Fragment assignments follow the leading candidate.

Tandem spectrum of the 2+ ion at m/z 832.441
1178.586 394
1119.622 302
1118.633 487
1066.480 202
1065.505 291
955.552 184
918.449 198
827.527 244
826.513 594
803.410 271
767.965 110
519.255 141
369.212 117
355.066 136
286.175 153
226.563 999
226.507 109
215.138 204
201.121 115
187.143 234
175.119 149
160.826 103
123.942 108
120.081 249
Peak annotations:
- y1, 175.12
- y7, 803.41
- y8, 918.45
- y9, 1065.51
- y10, 1178.59
- b2, 215.14
- b3, 286.18
- b4-H2O, 369.21
- a2, 187.14
- F immonium, 120.08
Sequence: TLATVLFDSPEAMIR
ID confidence: very high
Modified residues: none; Elemental formula: C74H122N18O23S; Share of listed intensity explained: 37%; Bond coverage: 7 of 14; Protein match: Clp R domain-containing protein (DAEQUDRAFT_677275, A0A165M262); Residues: 637-651; Precursor neutral mass: 1662.867 Da; Stretches of unproven order: T1-L2, T4-V5, S9-I14

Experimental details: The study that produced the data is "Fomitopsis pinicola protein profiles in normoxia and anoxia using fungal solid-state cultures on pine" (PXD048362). Sample organism: Fomitopsis pinicola. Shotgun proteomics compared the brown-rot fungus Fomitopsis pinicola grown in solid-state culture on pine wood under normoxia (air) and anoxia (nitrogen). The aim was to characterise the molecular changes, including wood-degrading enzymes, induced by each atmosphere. Proteins were subjected to digestion with trypsin. The mass spectrometer was Orbitrap Exploris 480.